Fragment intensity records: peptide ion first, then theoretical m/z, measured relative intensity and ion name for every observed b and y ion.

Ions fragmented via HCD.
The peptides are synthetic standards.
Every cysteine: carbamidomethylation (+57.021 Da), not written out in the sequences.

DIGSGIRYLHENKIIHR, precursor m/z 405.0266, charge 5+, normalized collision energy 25
156.5926 4 y2^2
175.1190 19 y1
213.1346 4 y3^2
229.1183 15 b2
269.6766 8 y4^2
312.1779 29 y2
349.5333 6 y8^3
390.7456 6 y6^2
425.2619 54 y3
455.2669 12 y7^2
493.6161 4 y11^3
523.7963 23 y8^2
531.3109 8 y12^3
538.3460 12 y4
550.3180 100 y13^3
556.7960 2 b10^2
579.3287 17 y14^3
598.3358 10 y15^3

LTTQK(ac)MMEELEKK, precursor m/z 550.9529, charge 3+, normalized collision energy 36
147.1128 45 y1
215.1390 45 b2
275.2078 68 y2
404.2504 27 y3
444.2453 5 b4
517.3344 42 y4
519.2539 5 y8^2
604.3067 23 y9^2
614.3508 28 b5
646.3770 39 y5
718.8598 18 y11^2
769.3837 10 y12^2
775.4196 68 y6
906.4601 100 y7
1037.5006 96 y8
1207.6061 76 y9

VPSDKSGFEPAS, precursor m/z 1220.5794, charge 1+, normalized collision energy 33
177.0870 3 y2
197.1284 22 b2
274.1397 21 y3
284.1605 10 b3
399.1874 36 b4
403.1823 4 y4
527.2824 49 b5
614.3144 28 b6
671.3359 20 b7
818.4043 44 b8
822.3992 14 y8
937.4261 4 y9
947.4469 100 b9
1024.4581 4 y10
1044.4996 4 b10
1115.5367 9 b11
1121.5110 16 y11